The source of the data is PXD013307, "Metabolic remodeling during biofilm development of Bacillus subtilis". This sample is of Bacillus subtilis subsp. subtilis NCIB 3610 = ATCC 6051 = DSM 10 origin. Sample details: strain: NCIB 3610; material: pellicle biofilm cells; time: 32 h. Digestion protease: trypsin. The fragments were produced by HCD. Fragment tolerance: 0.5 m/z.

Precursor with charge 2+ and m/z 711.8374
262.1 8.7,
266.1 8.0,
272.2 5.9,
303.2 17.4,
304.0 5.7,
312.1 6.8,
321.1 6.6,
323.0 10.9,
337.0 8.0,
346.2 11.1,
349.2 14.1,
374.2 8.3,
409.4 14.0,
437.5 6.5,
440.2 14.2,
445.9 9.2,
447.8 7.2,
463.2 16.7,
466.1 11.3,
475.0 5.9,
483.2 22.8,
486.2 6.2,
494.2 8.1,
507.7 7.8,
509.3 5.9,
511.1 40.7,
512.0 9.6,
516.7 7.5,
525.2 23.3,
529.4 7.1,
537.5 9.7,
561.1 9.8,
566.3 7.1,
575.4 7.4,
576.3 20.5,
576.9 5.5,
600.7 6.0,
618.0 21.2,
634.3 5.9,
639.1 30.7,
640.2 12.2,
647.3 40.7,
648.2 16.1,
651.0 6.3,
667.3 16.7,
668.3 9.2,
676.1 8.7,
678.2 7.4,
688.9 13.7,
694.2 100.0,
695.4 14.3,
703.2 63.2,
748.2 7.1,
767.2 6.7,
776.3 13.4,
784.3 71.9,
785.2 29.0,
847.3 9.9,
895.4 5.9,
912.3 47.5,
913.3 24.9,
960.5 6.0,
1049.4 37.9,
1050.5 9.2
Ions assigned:
y2: 262.1
a4: 346.2
y3: 349.2
b4: 374.2
y4: 463.2
a5: 483.2
b5-NH3: 494.2
b5: 511.1
b5 iso1: 512.0
y9 2+: 525.2
y5: 576.3
y11 2+: 618.0
b6: 639.1
b6 iso1: 640.2
y6: 647.3
y6 iso1: 648.2
precursor-H2O 2+: 703.2
a7: 748.2
b7: 776.3
y7: 784.3
y7 iso1: 785.2
b8: 847.3
y8-NH3: 895.4
y8: 912.3
y8 iso1: 913.3
b9: 960.5
y9: 1049.4
y9 iso1: 1050.5
Assignment: GMNAHQHALNSSR, 99%
PTMs: none
Formula: C56H91N23O19S
Theoretical neutral mass: 1421.6582 Da
Precursor mass error: +1.4 ppm
Intensity explained: 61%
Source protein: Assimilatory nitrate reductase catalytic subunit (nasC, P42434)
Organism: Bacillus subtilis
Observed mass: 1421.660 Da
Order taken from the database: G1-M2, N3-A4, S12-R13